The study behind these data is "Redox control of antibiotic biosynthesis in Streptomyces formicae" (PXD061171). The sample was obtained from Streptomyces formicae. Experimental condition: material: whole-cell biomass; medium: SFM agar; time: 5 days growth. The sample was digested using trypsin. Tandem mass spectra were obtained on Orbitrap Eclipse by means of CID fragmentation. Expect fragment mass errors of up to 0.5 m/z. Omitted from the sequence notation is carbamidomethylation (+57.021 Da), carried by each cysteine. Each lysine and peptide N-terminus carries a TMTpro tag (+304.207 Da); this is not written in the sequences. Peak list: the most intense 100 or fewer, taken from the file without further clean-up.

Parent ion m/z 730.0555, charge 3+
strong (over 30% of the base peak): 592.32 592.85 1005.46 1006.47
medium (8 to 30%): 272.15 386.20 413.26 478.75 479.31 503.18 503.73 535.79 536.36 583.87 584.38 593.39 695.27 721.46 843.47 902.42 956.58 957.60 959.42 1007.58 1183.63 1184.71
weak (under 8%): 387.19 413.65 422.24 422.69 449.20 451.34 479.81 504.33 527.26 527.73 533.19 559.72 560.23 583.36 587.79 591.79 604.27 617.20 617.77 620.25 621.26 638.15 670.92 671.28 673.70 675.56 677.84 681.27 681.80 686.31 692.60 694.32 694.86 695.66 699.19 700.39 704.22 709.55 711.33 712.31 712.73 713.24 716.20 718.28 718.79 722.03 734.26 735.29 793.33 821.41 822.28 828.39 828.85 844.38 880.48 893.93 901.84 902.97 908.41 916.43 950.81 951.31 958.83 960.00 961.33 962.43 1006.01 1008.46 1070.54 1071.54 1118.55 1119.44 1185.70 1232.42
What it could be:
- GSPPSLINLPSGCAFNPR, 0.99
Modified residues: only the fixed ones
Monoisotopic mass: 2187.1431 Da
Error: +0.7 ppm
Backbone bonds with an ion: 11 of 17
Organism: Streptomyces formicae
Observed mass: 2187.145 Da
Residues the ladder does not order: G1-S2, P3-L6, G12-C13, P17-R18
Fragment annotation: 272.15 (y2+ +PR) | 386.20 (y3+ +N) | 533.19 (y4+ +F) | 604.27 (y5+ +A) | 821.41 (y7+ +GC) | 908.41 (y8+ +S) | 1005.46 (y9+ +P) | 503.18 (y9++) | 1118.55 (y10+ +L) | 559.72 (y10++) | 449.20 (b2+ +GS) | 843.47 (b6+) | 956.58 (b7+ +I) | 478.75 (b7++) | 1070.54 (b8+ +N) | 535.79 (b8++) | 1183.63 (b9+ +L) | 592.85 (b9++) | 902.42 (b15++) | 959.42 (b16++ +N) | 822.28 (y7+ isotope) | 844.38 (b6+ isotope) | 1071.54 (b8+ isotope) | 1119.44 (y10+ isotope) | 1184.71 (b9+ isotope)